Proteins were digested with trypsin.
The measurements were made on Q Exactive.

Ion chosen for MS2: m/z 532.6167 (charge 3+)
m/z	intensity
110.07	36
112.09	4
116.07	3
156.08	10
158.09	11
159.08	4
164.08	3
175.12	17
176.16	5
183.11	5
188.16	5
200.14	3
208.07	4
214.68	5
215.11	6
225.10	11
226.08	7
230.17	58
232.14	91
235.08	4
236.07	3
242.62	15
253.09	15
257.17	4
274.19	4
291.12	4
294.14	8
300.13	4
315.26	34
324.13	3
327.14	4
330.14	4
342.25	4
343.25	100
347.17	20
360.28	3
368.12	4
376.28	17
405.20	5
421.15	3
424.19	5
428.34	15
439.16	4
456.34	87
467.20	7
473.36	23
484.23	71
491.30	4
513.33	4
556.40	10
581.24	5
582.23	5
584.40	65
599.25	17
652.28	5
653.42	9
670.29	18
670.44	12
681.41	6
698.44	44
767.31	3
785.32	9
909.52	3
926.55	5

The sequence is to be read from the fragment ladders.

In neutral form, the 3+ precursor at m/z 532.6167 has a mass of 1594.828 Da.

y ladder (C-terminus first), start = water + proton (19.018):
y1 175.12: +156.10 = R
y2 232.14: +57.02 = G
y3 347.17: +115.03 = D
y4 484.23: +137.06 = H
y5 599.25: +115.02 = perhaps D
y6 670.29: +71.04 = A
y7 785.32: +115.03 = D
From the last y ion to the whole peptide (MH+): 810.52 = residues left unassigned

With a proton (1.007) as the starting point, the b ladder from the N-terminus reads:
b1 343.25: +342.24 = L/I with the terminal +229.16
b2 456.34: +113.09 = L/I
b3 584.40: +128.06 = Q
b4 698.44: +114.04 = N
b6 926.55: +228.11 = perhaps D + L/I, or E + V, or M + P (order unknown)

From b 698.44, y 785.32 and the neutral mass: 113.08 = L/I

Putting the steps together: [TMT6plex]-LLQNLDA[gap 115.02]HDGR. This is not a full sequence. Each L may be isoleucine.

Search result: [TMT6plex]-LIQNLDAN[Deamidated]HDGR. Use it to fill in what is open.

Gap 115.02 -> N[Deamidated] (115.027)
Peptide mass: 1594.827 Da (calculated).

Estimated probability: 99%
Annotated peaks: imm H at 110.07 | imm R-NH3 at 112.09 | y1-NH3 at 158.09 | y1 at 175.12 | y2-NH3 at 215.11 | int N[Deamidated]H-CO at 225.10 | whole tag at 230.17 | y2 at 232.14 | y4(2+) at 242.62 | int N[Deamidated]H at 253.09 | y5-H2O(2+) at 291.12 | y5(2+) at 300.13 | a1 at 315.26 | int AN[Deamidated]H at 324.13 | y3-NH3 at 330.14 | b1 at 343.25 | y3 at 347.17 | int N[Deamidated]HD at 368.12 | a2 at 428.34 | int DAN[Deamidated]H at 439.16 | b2 at 456.34 | y4-NH3 at 467.20 | y4 at 484.23 | a3 at 556.40 | y5-H2O at 581.24 | y5-NH3 at 582.23 | b3 at 584.40 | y5 at 599.25 | y6-H2O at 652.28 | y6 at 670.29 | a4 at 670.44 | b4-NH3 at 681.41 | b4 at 698.44 | y7-H2O at 767.31 | y7 at 785.32 | b6-NH3 at 909.52 | b6 at 926.55